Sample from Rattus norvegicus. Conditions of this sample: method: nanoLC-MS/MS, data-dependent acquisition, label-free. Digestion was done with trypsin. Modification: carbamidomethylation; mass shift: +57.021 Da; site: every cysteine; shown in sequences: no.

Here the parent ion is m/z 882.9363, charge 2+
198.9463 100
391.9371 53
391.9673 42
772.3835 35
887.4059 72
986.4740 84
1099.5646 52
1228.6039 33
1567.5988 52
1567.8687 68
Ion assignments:
b(6)+: 772.3835
b(7)+: 887.4059
b(8)+: 986.4740
b(9)+: 1099.5646
b(10)+: 1228.6039
Best hit: VFM(ox)QHIDVLENSLGF
Match probability: 0.90
PTMs: oxidation on M3; Intensity explained: 47%; Bond coverage: 5 of 14; Neutral mass: 1763.858 Da; Termini: one end was not made by the enzyme; Order not fixed by the main ion series: V1-I6, N11-F15